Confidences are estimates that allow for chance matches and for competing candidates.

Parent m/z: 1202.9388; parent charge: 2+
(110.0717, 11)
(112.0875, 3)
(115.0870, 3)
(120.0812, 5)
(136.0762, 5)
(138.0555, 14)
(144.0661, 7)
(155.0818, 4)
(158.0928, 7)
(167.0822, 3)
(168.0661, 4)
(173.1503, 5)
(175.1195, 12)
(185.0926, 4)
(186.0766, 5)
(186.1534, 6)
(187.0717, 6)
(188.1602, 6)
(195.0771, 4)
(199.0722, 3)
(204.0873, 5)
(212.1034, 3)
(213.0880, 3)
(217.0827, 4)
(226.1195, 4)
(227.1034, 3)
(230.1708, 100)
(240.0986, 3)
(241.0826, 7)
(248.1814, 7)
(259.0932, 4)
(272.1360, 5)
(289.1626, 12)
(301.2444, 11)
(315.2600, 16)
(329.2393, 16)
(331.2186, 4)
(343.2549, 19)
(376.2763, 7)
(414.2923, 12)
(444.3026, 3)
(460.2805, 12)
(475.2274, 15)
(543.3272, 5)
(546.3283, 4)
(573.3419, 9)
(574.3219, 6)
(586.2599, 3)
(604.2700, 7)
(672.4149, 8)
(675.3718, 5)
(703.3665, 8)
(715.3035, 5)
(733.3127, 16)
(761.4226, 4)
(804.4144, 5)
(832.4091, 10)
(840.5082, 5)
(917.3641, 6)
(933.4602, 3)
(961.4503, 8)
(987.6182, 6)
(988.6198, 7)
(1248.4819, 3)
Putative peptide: [+229.1629]-IAC[+57.0215]EEEFS[+79.9663]DS[+79.9663]DEEGEGGR (99%)
Formula: C87[13C]4H140N23[15N]O46P2S | Calculated monoisotopic mass: 2403.8654 Da | Precursor error: -1.0 ppm | Cleavages seen: 11 of 17 | Protein: Histone deacetylase 1 (Hdac1, O09106) | Location: 414-431 | Observed mass: 2403.863 Da | Residues whose order the peaks leave open: F7-D11, G14-E15
Explained peaks: 175.1195 -> y1, 289.1626 -> y3, 475.2274 -> y5, 604.2700 -> y6, 733.3127 -> y7, 343.2549 -> b1, 414.2923 -> b2, 574.3219 -> b3, 703.3665 -> b4, 832.4091 -> b5, 961.4503 -> b6, 158.0928 -> y1-NH3, 272.1360 -> y3-NH3, 586.2599 -> y6-H2O, 715.3035 -> y7-H2O, 917.3641 -> y9-H3PO4, 315.2600 -> a1, 546.3283 -> a3, 675.3718 -> a4, 804.4144 -> a5, 933.4602 -> a6, 112.0875 -> Imm-R-NH3, 120.0812 -> Imm-F, 230.1708 -> whole tag

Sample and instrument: Species: Mus musculus. Islet proteins digested, TMT labeled, sequential TiO2 enrichment of phosphopeptides and formerly sialylated N-linked glycopeptides; LC-MS/MS on Orbitrap Fusion Lumos and Q Exactive HF. Experimental condition: strain: C57BL/6J; material: pancreatic islets.